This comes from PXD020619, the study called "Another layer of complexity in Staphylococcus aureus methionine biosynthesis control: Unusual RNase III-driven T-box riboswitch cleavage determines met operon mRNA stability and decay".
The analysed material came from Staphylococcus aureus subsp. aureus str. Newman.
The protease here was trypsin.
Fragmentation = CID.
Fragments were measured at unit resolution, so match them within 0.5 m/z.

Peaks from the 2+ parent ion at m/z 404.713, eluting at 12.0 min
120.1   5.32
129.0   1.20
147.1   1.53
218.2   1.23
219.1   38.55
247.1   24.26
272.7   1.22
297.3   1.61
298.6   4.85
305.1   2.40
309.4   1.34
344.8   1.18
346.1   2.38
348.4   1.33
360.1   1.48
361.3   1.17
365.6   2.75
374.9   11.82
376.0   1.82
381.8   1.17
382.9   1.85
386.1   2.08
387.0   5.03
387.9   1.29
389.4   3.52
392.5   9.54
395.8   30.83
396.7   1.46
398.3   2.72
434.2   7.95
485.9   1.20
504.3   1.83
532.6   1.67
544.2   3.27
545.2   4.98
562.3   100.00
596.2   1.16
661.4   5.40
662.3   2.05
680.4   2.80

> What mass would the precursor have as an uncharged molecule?
807.411 Da, the result of (m/z minus 1.00728) times 2.

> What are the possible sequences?
FVQESAK
Chance of being right: 0.99

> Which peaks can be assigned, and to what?
y3 305.1
y4 434.2
y5 562.3
y6 661.4
b2 247.1
b6 662.3
y5-H2O 544.2
y5-NH3 545.2
a2 219.1
parent-H2O^2+ 395.8